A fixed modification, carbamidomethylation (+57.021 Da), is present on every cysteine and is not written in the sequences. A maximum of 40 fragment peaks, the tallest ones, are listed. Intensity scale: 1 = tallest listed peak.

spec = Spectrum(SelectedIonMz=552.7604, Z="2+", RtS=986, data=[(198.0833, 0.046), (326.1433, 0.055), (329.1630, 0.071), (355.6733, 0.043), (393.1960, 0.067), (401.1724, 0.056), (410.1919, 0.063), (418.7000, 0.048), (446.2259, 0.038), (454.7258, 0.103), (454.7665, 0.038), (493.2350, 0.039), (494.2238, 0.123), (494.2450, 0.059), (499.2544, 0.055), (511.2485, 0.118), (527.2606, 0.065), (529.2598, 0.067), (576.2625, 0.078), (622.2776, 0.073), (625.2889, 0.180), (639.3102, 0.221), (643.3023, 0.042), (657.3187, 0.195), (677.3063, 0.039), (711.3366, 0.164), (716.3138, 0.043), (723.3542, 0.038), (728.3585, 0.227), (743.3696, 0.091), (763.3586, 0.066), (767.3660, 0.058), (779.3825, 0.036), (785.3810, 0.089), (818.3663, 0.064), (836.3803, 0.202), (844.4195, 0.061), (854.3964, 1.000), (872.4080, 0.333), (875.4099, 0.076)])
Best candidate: QTPTTQAGSVD
Certainty: 99%
Elemental formula: C44H73N13O20; Precursor mass error: -2.9 ppm; Explained intensity: 60%; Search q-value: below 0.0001; Termini: one end was not made by the enzyme; Order not shown by the fragments: Q1-T2, P3-T4, V10-D11
Fragment ions: 511.2485 b5-H2O+ | 529.2598 b5+ | 576.2625 y6+ | 639.3102 b6-H2O+ | 657.3187 b6+ | 677.3063 y7+ | 711.3366 b7-NH3+ | 728.3585 b7+ | 767.3660 b8-H2O+ | 785.3810 b8+ | 844.4195 a9+ | 854.3964 b9-H2O+ | 872.4080 b9+ | 875.4099 y9+

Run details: Sample source (organism): Caulobacter vibrioides NA1000. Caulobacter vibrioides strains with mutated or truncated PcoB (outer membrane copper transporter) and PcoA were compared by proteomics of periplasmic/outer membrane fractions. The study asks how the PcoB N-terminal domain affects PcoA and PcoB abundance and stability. Proteolytic enzyme: trypsin. Spectra from timsTOF Pro.